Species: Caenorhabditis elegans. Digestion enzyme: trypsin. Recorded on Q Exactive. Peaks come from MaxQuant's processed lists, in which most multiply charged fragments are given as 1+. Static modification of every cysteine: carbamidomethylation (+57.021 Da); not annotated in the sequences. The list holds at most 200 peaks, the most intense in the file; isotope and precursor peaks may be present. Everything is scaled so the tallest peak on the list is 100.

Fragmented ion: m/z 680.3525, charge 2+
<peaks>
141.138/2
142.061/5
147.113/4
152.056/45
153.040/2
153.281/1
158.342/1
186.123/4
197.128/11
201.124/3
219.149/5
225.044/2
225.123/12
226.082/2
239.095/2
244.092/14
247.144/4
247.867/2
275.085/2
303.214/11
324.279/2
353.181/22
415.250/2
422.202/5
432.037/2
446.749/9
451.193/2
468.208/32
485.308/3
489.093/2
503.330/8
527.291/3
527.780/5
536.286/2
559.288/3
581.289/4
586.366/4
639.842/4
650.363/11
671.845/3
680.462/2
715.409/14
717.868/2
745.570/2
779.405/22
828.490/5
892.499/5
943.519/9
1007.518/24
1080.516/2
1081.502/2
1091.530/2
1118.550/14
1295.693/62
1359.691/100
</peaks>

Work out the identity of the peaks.
y1 147.113, y2 303.214, y4 503.330, y5 650.363, y6 779.405, y7 892.499, y7++ 446.749, y8 1007.518, b2 225.123, b3 353.181, b4 468.208, b5 581.289, y5-CH4SO 586.366, y6-CH4SO 715.409, y7-CH4SO 828.490, y8-CH4SO 943.519, y9-NH3 1118.550, y9-H2O++ 559.288, a2 197.128, p 1359.691

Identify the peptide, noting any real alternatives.
[-17.0265]-QIQDLEM[+15.9949]SLRK
Probability correct: 99%

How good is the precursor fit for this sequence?
The expected m/z is 680.3505, making the error +3.0 ppm.

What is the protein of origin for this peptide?
Myosin-4 (unc-54, P02566), residues 962 to 972.